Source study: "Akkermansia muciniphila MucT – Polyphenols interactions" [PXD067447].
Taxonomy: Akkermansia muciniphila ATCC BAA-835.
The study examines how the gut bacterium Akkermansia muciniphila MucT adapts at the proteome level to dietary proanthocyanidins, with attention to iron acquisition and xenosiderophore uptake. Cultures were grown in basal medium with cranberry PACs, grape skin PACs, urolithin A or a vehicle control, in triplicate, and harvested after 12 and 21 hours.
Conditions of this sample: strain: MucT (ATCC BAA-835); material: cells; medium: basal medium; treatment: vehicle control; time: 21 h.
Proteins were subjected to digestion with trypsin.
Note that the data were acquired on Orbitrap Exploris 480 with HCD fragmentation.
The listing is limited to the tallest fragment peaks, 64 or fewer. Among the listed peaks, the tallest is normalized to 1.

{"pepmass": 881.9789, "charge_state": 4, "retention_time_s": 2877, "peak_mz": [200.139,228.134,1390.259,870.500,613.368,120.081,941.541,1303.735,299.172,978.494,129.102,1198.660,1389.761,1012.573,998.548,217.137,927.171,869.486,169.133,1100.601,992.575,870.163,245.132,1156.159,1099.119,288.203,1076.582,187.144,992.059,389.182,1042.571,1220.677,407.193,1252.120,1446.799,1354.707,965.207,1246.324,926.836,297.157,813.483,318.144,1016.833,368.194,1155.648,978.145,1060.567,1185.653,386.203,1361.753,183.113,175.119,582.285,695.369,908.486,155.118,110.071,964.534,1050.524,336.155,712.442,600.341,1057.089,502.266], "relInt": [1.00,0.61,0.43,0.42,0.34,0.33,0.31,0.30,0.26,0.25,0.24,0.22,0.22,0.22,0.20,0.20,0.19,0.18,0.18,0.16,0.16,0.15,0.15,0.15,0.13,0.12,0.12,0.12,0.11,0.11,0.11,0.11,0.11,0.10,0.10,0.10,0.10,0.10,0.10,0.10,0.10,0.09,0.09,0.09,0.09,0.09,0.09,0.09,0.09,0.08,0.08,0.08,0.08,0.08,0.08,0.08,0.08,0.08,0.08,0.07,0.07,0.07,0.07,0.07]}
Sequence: NIASFTIGDPAQLLVNMKEKGVWAAGTVPVEIR [99%]
Modified residues: none | Elemental formula: C159H258N42O46S | Bonds covered: 18 of 32 | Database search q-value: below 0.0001 | Order not fixed by the main ion series: N1-I2, F5-T6, G8-D9, P10-Q12, V15-V22, P29-E31
Marked peaks: a2 (200.139); b2 (228.134); y26^2 isotope (1390.259); y8 (870.500); y5 (613.368); immonium F (120.081); y9 (941.541); y24^2 (1303.735); b3 (299.172); y11 (1198.660); y26^2 (1389.761); y10 (1012.573); y26^3 isotope (927.171); y24^3 (869.486); y21^2 isotope (1156.159); y20^2 (1099.119); y2 (288.203); MKE internal (389.182); y19^2 (1042.571); ASFT internal (407.193); y26^3 (926.836); PAQ internal (297.157); y7 (813.483); SFT-H2O internal (318.144); b4-H2O (368.194); y21^2 (1155.648); b4 (386.203); y1 (175.119); y27^3 (964.534); SFT internal (336.155); y6 (712.442)